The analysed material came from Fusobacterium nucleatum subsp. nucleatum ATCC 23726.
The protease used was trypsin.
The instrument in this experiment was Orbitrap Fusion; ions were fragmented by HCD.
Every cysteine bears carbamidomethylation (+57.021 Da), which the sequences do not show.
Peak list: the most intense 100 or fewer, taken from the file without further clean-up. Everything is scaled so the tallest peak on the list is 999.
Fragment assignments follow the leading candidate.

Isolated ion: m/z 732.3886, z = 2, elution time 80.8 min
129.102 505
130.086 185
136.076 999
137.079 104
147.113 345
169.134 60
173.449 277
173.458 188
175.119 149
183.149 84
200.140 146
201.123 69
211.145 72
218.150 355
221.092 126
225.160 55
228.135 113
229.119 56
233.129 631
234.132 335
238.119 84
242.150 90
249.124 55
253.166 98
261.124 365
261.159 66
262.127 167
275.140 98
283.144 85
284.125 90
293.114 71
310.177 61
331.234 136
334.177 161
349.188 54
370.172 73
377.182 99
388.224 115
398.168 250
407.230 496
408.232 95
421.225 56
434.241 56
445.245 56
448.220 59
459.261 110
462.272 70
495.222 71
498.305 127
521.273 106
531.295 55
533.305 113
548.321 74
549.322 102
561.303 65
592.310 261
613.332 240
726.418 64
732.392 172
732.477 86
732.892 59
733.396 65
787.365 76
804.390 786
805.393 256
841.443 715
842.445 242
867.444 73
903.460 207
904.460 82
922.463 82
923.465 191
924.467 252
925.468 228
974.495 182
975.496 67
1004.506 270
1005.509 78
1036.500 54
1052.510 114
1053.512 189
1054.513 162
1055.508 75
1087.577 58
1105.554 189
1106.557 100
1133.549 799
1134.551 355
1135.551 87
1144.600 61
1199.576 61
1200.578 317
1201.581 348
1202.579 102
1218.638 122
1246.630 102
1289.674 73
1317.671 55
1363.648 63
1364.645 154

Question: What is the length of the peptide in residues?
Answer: 14 residues long.

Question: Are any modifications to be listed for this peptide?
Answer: No, none to report.

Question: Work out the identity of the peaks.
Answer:
m/z 147.113: y1
m/z 310.177: y2
m/z 407.230: y3
m/z 521.273: y4
m/z 592.310: y5
m/z 804.390: y7
m/z 903.460: y8
m/z 974.495: y9
m/z 1087.577: y10
m/z 1144.600: y11
m/z 377.182: b4
m/z 561.303: b6
m/z 130.086: y1-NH3
m/z 787.365: y7-NH3
m/z 129.102: a2
m/z 349.188: a4
m/z 533.305: a6
m/z 242.150: internal GLA
m/z 284.125: internal PDA
m/z 334.177: internal YGL
m/z 398.168: internal PDAN
m/z 495.222: internal PDANP
m/z 136.076: imm(Y)
m/z 137.079: imm(Y) M+1
m/z 408.232: y3 M+1
m/z 805.393: y7 M+1
m/z 904.460: y8 M+1
m/z 975.496: y9 M+1

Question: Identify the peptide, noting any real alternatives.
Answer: GVYGLAVPDANPYK
Estimated probability: 0.90
Apparently also in the isolation window: IRIDDIDYEIAK/2 at m/z 732.39, with y2 218.150, y3 331.234, b4 498.305, b5 613.332, b6 726.418, b7 841.443, b8 1004.506, b9 1133.549, b10 1246.630, b11 1317.671